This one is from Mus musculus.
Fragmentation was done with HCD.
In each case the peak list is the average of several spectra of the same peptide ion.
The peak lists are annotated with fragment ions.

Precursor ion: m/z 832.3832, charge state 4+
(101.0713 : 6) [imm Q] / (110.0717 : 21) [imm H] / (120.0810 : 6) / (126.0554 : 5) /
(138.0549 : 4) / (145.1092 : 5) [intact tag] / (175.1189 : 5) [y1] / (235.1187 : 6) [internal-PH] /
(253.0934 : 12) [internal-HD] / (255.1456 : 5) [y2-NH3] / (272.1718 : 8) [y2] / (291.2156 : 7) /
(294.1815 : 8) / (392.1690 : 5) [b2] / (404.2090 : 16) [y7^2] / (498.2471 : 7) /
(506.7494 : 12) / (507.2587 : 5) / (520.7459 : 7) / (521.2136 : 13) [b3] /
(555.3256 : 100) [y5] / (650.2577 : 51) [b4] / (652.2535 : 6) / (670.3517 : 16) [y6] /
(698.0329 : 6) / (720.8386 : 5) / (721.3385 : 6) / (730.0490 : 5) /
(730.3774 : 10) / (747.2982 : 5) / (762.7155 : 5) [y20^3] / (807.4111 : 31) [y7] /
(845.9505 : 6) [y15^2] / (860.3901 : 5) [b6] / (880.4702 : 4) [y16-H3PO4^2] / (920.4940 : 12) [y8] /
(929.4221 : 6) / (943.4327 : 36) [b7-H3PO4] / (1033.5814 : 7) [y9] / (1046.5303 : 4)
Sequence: (+144.10)-SC(+57.02)EEPLT(+79.97)PPPHS(+79.97)PTSMLQLIHDPVSPR [high, 90%]; else (+144.10)-SC(+57.02)EEPLT(+79.97)PPPHSPTS(+79.97)MLQLIHDPVSPR [very low, 5%]
PTMs: an iTRAQ 4-plex tag on the N-terminus, carbamidomethylation on C2, phosphorylation on T7 and phosphorylation on S12
Share of listed intensity explained: 77%
Bonds covered: 13 of 26
Protein's organism: Mus musculus